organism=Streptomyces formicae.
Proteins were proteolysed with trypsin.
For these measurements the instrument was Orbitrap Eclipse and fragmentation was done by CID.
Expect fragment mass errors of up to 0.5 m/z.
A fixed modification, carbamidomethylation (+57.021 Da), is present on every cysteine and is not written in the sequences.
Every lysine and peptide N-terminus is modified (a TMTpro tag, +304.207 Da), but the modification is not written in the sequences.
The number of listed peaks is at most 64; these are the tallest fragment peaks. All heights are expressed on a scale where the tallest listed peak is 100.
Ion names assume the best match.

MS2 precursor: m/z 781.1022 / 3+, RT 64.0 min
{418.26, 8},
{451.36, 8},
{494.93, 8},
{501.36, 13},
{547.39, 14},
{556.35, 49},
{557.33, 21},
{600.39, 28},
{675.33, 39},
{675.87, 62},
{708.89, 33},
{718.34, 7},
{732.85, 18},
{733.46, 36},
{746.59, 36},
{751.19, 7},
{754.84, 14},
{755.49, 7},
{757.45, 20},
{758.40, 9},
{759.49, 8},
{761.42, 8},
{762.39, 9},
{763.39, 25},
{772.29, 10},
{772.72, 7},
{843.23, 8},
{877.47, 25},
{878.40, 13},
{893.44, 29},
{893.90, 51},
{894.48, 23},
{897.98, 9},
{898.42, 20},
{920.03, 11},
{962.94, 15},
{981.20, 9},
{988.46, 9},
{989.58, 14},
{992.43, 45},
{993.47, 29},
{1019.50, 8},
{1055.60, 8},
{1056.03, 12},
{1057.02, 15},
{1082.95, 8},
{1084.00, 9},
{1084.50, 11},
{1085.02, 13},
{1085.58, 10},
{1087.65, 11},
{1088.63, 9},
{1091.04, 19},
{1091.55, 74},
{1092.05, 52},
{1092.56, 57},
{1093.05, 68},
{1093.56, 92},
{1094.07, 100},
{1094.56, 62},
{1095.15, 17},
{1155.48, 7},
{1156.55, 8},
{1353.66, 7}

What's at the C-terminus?
R, that is, arginine.

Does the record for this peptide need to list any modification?
Nope.

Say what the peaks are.
- 675.87: y9++
- 893.90: b11++
- 556.35: y5
- 992.43: b7
- 993.47: b7 M+1
- 877.47: b6
- 557.33: y5 M+1
- 898.42: y14++
- 732.85: y10++
- 962.94: y15++
- 547.39: b2
- 878.40: b6 M+1
- 1056.03: b14++
- 1087.65: y7
- 1084.50: b15++
- 762.39: b5
- 988.46: y6
- 1088.63: y7 M+1
- 418.26: b1
- 494.93: y6++
- 1353.66: b10
- 1155.48: b8

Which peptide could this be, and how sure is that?
LESGADDYVVKPVQGR [99%]

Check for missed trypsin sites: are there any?
Zero.

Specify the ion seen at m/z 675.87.
That's y9++ at m/z 675.87, in other words the last 9 residues (YVVKPVQGR), charge 2+.

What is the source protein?
Putative two-component system response regulator (KY5_5036c, A0A291QEZ7), residues 94 to 109 (other genes whose proteins hold it: 1).